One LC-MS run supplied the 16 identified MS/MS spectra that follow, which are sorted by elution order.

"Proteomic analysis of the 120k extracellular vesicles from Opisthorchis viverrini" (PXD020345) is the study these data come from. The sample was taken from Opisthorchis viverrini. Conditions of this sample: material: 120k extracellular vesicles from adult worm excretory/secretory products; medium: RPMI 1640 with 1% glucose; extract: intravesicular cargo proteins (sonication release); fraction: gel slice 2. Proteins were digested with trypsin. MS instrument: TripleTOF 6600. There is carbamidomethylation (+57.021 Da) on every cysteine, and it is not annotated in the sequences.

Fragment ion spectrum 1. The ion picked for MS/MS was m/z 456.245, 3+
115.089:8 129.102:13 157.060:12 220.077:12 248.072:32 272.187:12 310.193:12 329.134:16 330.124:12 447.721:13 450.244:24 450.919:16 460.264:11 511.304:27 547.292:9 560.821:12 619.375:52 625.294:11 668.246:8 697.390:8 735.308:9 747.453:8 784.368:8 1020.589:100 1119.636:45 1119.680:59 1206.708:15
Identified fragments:
y5: 619.375
y5++: 310.193
y6 +K: 747.453
y9 +SSV: 1020.589
y10 +V: 1119.680
y11 +S: 1206.708
b2 +CS: 248.072
b3-H2O: 329.134
a2: 220.077
precursor-H2O+++: 450.244
Proposed peptides:
  CSVSSVKPHIPR: 90%
Intensity explained: 59%; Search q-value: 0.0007; Precursor neutral mass: 1365.713 Da

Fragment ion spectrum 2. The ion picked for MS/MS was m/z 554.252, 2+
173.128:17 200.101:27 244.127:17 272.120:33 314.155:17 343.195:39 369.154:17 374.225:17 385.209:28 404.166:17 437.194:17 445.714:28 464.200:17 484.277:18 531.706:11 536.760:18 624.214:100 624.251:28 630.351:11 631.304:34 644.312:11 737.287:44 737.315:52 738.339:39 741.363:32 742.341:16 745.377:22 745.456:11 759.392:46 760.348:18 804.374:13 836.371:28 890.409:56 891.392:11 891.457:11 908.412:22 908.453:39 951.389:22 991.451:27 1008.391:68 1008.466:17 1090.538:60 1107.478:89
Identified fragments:
y3 +CER: 464.200
y4 +C: 624.214
y5 +I: 737.315
y5++: 369.154
y6 +V: 836.371
y7 +D: 951.389
y8 +G: 1008.391
b3 +VGD: 272.120
b5 +VI: 484.277
b6 +C: 644.312
a3: 244.127
precursor: 1107.478
internal GDVI: 385.209
Proposed peptides:
  VGDVICCER: 99%
Intensity explained: 40%; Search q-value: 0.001; Precursor neutral mass: 1106.489 Da

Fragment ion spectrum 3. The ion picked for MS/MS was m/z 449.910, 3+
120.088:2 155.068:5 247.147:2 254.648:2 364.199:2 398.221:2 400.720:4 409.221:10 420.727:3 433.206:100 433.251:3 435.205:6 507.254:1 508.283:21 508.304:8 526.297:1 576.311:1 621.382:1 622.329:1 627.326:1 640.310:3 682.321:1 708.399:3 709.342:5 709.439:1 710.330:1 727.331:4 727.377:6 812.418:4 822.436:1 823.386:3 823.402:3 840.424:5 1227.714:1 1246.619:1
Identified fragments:
y3 +FSR: 409.221
y4 +V: 508.283
y4++: 254.648
y5 +I: 621.382
y6 +S: 708.399
y7 +N: 822.436
b6: 640.310
b7 +S: 727.331
b8 +I: 840.424
b8++: 420.727
b6-H2O: 622.329
b7-H2O: 709.342
b7-NH3: 710.330
b8-NH3: 823.402
Proposed peptides:
  GNRPTNSIVFSR: 90%
Intensity explained: 29%; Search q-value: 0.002; Precursor neutral mass: 1346.708 Da

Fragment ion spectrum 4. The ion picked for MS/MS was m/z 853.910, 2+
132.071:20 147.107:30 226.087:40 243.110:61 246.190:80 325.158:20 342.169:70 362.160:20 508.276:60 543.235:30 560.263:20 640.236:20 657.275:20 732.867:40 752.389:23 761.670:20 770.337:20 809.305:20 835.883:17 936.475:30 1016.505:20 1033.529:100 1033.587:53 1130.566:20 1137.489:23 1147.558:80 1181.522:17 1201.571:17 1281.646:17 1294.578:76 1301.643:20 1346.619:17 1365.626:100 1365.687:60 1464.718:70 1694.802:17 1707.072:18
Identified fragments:
y1 +K: 147.107
y2 +V: 246.190
y4 +FD: 508.276
y8: 936.475
y9 +P: 1033.529
y10 +N: 1147.558
y11 +M[Oxidation]: 1294.578
y12 +A: 1365.626
y13 +V: 1464.718
y13++: 732.867
b2 +NQ: 243.110
b3 +V: 342.169
b5 +AM[Oxidation]: 560.263
b12: 1346.619
y9-NH3: 1016.505
y10-NH3: 1130.566
y12-CH4SO: 1301.643
b2-NH3: 226.087
b3-NH3: 325.158
b5-NH3: 543.235
b6-NH3: 657.275
b11-H2O: 1181.522
Proposed peptides:
  NQVAM[Oxidation]NPNNTVFDVK: 99%
Intensity explained: 74%; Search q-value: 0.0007; Precursor neutral mass: 1705.805 Da

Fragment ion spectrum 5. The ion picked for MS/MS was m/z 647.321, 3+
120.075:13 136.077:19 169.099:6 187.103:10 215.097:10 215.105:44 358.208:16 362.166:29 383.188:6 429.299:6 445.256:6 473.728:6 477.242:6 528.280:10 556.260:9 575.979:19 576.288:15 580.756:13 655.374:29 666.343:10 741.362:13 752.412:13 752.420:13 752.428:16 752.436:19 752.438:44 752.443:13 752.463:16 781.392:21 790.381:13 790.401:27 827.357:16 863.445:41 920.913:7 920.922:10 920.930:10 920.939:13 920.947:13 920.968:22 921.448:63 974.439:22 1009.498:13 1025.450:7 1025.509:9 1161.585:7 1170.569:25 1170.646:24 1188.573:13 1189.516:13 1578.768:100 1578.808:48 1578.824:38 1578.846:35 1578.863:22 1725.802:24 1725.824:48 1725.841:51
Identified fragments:
y3 +PNK: 358.208
y4 +S: 445.256
y6 +PL: 655.374
y7 +P: 752.428
y11: 1170.646
y14++ +SSH: 741.362
y15 +P: 1578.808
y16 +F: 1725.841
y16++: 863.445
y17++ +D: 920.947
b2 +VD: 215.105
b3 +F: 362.166
b10: 1025.450
b11 +Y: 1188.573
y10-H2O++: 528.280
y15-NH3++: 781.392
a2: 187.103
Imm-Y: 136.077
Proposed peptides:
  VDFPSSHPSAYPPLSPNK: 99%
Intensity explained: 34%; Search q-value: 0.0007; Precursor neutral mass: 1938.941 Da

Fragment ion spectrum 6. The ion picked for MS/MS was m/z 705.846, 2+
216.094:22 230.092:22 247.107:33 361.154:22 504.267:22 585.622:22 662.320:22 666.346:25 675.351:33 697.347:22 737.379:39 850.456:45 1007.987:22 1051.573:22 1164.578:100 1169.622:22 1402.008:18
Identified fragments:
y5: 666.346
y6 +A: 737.379
y7 +I: 850.456
y10 +NEA: 1164.578
b2 +VM[Oxidation]: 247.107
b3 +N: 361.154
precursor-NH3++: 697.347
Proposed peptides:
  VM[Oxidation]NEAIAYLENK: 90%
Intensity explained: 56%; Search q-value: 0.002; Precursor neutral mass: 1409.677 Da

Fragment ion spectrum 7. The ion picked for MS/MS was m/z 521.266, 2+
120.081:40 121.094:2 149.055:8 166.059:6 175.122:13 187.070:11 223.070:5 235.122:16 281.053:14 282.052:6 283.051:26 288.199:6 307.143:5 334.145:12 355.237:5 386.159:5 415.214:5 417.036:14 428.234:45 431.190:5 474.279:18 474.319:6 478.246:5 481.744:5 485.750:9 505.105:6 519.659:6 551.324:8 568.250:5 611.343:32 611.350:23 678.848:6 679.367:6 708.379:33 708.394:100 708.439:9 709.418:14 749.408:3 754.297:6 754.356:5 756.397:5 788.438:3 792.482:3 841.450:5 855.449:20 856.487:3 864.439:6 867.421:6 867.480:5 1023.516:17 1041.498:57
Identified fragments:
y1 +R: 175.122
y2 +L: 288.199
y3 +W: 474.279
y4 +H: 611.343
y5 +P: 708.394
y6 +F: 855.449
y6++: 428.234
y7++ +D: 485.750
b2 +AD: 187.070
b3 +F: 334.145
b4 +P: 431.190
b5 +H: 568.250
b6 +W: 754.356
b7 +L: 867.421
internal PH: 235.122
Imm-F: 120.081
Proposed peptides:
  ADFPHWLR: 99%
Intensity explained: 50%; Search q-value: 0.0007; Precursor neutral mass: 1040.517 Da

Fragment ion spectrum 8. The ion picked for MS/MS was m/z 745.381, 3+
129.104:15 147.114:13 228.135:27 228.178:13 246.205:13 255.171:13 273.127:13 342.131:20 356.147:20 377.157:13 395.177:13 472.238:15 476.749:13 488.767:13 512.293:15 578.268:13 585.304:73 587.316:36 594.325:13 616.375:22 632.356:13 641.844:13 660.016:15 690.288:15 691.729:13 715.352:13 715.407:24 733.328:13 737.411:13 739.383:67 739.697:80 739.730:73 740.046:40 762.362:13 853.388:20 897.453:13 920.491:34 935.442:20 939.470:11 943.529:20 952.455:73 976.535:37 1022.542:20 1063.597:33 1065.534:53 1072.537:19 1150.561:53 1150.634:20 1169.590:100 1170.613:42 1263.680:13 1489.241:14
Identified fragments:
y1 +K: 147.114
y5: 587.316
y6 +K: 715.407
y8 +EV: 943.529
y9 +E: 1072.537
y10 +P: 1169.590
y10++: 585.304
y11++ +L: 641.844
y16++: 920.491
b3 +QEH: 395.177
b7: 853.388
b8 +V: 952.455
b8++: 476.749
b9 +L: 1065.534
y1-H2O: 129.104
y4-H2O: 472.238
b3-H2O: 377.157
b8-NH3: 935.442
precursor-H2O+++: 739.383
precursor-NH3+++: 739.697
internal PDE: 342.131
internal PEE: 356.147
precursor-H2O+++ M+1: 739.730
Proposed peptides:
  QEHPVFDVLPEEVKPDEVK: 99%
Intensity explained: 59%; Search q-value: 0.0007; Precursor neutral mass: 2233.121 Da

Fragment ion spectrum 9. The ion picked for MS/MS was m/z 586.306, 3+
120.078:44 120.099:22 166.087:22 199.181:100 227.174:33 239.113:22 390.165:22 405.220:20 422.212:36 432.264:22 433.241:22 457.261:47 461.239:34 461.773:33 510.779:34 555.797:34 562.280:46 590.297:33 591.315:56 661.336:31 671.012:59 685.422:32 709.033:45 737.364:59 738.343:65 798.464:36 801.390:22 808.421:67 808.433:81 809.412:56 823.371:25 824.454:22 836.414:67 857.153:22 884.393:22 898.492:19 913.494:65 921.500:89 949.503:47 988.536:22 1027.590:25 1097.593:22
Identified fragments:
y7: 737.364
y8 +V: 836.414
y9 +L: 949.503
b4: 422.212
b6 +PA: 590.297
b7 +A: 661.336
b8 +F: 808.421
b9 +L: 921.500
b9++: 461.239
b10++ +V: 510.779
Imm-F: 120.078
b8 M+1: 809.412
Proposed peptides:
  GHQVPAAFLVM[Oxidation]ASGLDK: 90%
Intensity explained: 35%; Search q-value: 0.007; Precursor neutral mass: 1755.896 Da

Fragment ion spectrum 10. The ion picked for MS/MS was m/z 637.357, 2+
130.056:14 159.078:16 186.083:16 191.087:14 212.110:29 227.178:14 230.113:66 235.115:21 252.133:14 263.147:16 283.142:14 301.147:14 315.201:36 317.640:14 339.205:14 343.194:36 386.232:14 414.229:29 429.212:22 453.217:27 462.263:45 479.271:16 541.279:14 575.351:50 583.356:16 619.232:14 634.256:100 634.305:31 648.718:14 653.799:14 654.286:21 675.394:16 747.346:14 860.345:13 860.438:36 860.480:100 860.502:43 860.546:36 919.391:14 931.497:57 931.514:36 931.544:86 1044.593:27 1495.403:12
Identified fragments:
y4: 462.263
y5 +L: 575.351
y8 +GEV: 860.480
y9 +A: 931.514
y10 +I: 1044.593
b2 +AS: 159.078
b3 +A: 230.113
b4 +I: 343.194
b5 +A: 414.229
a4: 315.201
a5: 386.232
Proposed peptides:
  ASAIAGEVLSSIR: 99%
Intensity explained: 36%; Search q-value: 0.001; Precursor neutral mass: 1272.699 Da

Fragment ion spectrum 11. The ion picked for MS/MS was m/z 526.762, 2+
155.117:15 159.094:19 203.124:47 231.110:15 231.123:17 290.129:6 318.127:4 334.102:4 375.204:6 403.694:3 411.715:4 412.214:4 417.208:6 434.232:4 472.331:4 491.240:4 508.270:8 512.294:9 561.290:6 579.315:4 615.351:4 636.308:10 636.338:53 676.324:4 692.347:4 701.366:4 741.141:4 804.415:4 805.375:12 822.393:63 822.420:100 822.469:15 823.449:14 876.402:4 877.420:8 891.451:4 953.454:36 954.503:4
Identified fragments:
y4: 508.270
y5 +A: 579.315
y6 +G: 636.338
y7 +W: 822.420
y7++: 411.715
y8 +M: 953.454
b2 +VM: 231.110
b3 +W: 417.208
b6 +GAF: 692.347
y4-NH3: 491.240
y5-H2O: 561.290
y7-H2O: 804.415
y7-NH3: 805.375
a2: 203.124
internal MW-CO: 290.129
internal MW: 318.127
internal GAFV: 375.204
Imm-W: 159.094
Proposed peptides:
  VMWGAFVDK: 99%
Intensity explained: 63%; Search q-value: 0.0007; Precursor neutral mass: 1051.509 Da

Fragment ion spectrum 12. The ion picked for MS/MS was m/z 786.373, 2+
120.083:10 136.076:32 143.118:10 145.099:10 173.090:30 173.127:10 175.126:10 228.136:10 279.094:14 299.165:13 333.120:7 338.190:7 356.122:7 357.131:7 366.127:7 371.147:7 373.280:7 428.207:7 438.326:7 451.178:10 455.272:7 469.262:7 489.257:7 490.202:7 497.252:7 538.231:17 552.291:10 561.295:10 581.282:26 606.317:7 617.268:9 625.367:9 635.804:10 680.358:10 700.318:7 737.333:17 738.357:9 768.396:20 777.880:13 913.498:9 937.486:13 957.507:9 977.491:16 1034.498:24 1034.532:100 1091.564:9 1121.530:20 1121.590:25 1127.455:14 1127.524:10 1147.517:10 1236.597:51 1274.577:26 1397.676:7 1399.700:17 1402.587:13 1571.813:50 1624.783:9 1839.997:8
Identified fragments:
y1 +R: 175.126
y2 +Y: 338.190
y4 +GW: 581.282
y5 +V: 680.358
y8 +LSG: 937.486
y8++: 469.262
y9 +P: 1034.532
y10 +S: 1121.590
y10++: 561.295
y11 +D: 1236.597
y12 +Y: 1399.700
y12++: 700.318
b2 +TA: 173.090
b4 +YD: 451.178
b5 +S: 538.231
b13: 1397.676
y10-H2O++: 552.291
b6-H2O: 617.268
a2: 145.099
precursor-NH3++: 777.880
internal YDS: 366.127
Imm-Y: 136.076
Proposed peptides:
  TAYDSPLSGVGWYR: 99%
Intensity explained: 49%; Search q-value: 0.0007; Precursor neutral mass: 1570.731 Da

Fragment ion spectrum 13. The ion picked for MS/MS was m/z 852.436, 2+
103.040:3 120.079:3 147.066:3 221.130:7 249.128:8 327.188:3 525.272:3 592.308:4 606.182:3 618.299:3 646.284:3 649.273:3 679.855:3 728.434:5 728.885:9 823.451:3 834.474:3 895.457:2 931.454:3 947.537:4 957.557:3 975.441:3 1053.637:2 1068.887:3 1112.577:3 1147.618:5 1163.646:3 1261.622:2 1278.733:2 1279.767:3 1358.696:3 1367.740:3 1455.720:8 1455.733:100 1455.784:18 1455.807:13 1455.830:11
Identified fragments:
y5: 592.308
y8 +LLE: 947.537
y10 +AE: 1147.618
y11 +N: 1261.622
y12 +P: 1358.696
y12++: 679.855
y13 +P: 1455.733
b2 +TF: 249.128
b10: 1112.577
a2: 221.130
internal PNAEL: 525.272
Imm-F: 120.079
Proposed peptides:
  TFPPNAELLESPNFK: 90%
Intensity explained: 55%; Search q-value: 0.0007; Precursor neutral mass: 1702.857 Da

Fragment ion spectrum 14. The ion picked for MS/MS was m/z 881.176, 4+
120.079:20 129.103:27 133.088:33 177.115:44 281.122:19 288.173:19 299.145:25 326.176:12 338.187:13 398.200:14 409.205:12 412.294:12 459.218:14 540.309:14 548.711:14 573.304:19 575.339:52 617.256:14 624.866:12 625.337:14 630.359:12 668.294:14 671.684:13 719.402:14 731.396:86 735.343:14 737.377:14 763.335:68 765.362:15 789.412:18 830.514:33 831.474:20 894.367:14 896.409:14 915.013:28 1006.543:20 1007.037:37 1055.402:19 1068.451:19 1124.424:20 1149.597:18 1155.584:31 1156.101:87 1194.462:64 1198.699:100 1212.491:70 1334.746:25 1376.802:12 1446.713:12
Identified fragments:
y5: 575.339
y5++: 288.173
y7 +GV: 731.396
y8 +V: 830.514
y12: 1198.699
y20++: 1006.543
y23++ +PSN: 1155.584
b3 +SHL: 338.187
b6 +YDF: 763.335
b7 +M: 894.367
b10 +CSA: 1212.491
b10-H2O: 1194.462
a6: 735.343
Imm-F: 120.079
y20++ M+1: 1007.037
Proposed peptides:
  SHLYDFMCSAPSNPSDVDATKPASLVGVPGFVR: 90%
Intensity explained: 49%; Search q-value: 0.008; Precursor neutral mass: 3520.675 Da

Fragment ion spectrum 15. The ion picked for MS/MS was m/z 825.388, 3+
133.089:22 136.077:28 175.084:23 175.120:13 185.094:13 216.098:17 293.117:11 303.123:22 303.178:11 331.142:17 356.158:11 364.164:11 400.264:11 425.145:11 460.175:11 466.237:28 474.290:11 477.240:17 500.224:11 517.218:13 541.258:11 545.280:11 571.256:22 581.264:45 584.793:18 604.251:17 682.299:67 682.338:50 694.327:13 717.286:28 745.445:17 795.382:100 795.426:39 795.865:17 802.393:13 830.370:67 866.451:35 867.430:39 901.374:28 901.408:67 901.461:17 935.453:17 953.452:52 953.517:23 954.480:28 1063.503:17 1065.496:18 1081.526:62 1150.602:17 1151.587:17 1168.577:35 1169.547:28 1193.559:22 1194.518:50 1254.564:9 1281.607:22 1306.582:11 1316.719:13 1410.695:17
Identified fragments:
y1 +R: 175.120
y2 +Q: 303.178
y3 +Y: 466.237
y4 +D: 581.264
y5 +T: 682.299
y6 +L: 795.382
y7 +A: 866.451
y8 +S: 953.452
y8++: 477.240
y9 +Q: 1081.526
y9++: 541.258
y10 +S: 1168.577
y10++: 584.793
y11 +I: 1281.607
y12 +E: 1410.695
b3 +AMQ: 331.142
b4 +E: 460.175
b6 +QE: 717.286
b7 +L: 830.370
b8 +A: 901.408
b10 +YE: 1193.559
b11 +I: 1306.582
y8-H2O: 935.453
y9-H2O: 1063.503
a2: 175.084
internal SQ: 216.098
internal YE: 293.117
Imm-Y: 136.077
Proposed peptides:
  AMQEQELAYEISQSALTDYQR: 99%
Intensity explained: 58%; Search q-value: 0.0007; Precursor neutral mass: 2473.142 Da

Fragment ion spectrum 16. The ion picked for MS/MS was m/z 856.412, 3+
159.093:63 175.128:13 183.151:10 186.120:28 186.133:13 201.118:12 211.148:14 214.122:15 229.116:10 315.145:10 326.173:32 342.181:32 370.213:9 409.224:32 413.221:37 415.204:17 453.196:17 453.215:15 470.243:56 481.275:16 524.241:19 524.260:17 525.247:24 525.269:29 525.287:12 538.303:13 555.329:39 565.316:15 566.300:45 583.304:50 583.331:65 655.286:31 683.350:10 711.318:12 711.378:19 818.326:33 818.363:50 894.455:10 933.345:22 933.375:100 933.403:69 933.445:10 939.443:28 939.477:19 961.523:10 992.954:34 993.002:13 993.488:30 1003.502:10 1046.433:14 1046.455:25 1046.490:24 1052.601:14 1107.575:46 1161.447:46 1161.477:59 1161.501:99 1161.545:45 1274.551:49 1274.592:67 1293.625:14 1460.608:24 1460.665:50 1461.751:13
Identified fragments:
y1 +R: 175.128
y3 +AY: 409.224
y4 +D: 524.241
y5 +M: 655.286
y6 +Y: 818.363
y7 +D: 933.375
y8 +I: 1046.455
y9 +D: 1161.477
y10 +I: 1274.592
y11 +W: 1460.665
y16++: 992.954
b2 +NV: 214.122
b3 +Q: 342.181
b4 +A: 413.221
b5 +G: 470.243
b6 +I: 583.331
b11: 1107.575
b12 +W: 1293.625
b5-NH3: 453.215
b6-H2O: 565.316
b6-NH3: 566.300
b10-H2O: 961.523
a2: 186.120
a6: 555.329
internal IP-CO: 183.151
internal IP: 211.148
internal LD: 229.116
internal QW: 315.145
internal PLD: 326.173
internal QAGI: 370.213
internal WID: 415.204
internal PLDAQ: 525.269
Imm-W: 159.093
Proposed peptides:
  NVQAGIPLDAQWIDIDYMDAYR: 99%
Intensity explained: 58%; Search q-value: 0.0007; Precursor neutral mass: 2566.214 Da